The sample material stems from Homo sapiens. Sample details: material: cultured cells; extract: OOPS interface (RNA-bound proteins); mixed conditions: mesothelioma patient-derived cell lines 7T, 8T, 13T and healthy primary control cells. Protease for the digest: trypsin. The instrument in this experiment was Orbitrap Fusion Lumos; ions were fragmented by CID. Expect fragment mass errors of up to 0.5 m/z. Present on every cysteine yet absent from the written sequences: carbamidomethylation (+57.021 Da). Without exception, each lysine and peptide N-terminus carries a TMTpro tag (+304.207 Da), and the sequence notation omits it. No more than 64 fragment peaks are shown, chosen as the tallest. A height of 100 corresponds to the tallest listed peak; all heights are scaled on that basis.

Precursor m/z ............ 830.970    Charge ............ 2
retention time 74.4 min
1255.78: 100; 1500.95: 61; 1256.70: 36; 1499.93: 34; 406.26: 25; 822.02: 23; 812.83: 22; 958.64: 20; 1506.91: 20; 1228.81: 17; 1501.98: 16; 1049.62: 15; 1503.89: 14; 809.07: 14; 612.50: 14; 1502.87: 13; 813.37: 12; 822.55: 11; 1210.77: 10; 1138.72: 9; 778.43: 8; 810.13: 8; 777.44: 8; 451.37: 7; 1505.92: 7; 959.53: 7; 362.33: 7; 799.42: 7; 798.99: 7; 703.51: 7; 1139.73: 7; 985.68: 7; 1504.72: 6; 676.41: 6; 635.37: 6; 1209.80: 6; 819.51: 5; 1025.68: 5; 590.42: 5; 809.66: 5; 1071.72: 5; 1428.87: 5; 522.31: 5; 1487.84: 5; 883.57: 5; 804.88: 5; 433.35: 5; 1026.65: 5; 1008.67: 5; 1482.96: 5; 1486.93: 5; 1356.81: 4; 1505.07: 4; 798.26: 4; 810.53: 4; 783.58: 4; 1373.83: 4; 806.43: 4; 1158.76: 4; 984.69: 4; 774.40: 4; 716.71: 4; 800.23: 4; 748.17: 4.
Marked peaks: y5 at 612.50, y8 at 958.64, y9 at 1071.72, y10 at 1158.76, y11 at 1255.78, b1 at 406.26, b3 at 590.42, b4 at 703.51, b7 at 1049.62, b10 at 1373.83, b11 at 1486.93, b10-NH3 at 1356.81, prec-H2O^2 at 822.02, y8 13C at 959.53, y11 13C at 1256.70, b11 13C at 1487.84
Proposed peptide: TPSISCVPNLIR (confidence 99%)
Elemental formula: C66[13C]7H126N18[15N]2O21S
Monoisotopic mass: 1659.9303 Da
Bonds covered: 7 of 11
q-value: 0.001
Protein: Polyamine-transporting ATPase 13A3 (ATP13A3, Q9H7F0)
Position in protein: 915-926
Organism: Homo sapiens
Neutral mass: 1659.925 Da
Order not shown by the fragments: S5-V7, P8-L10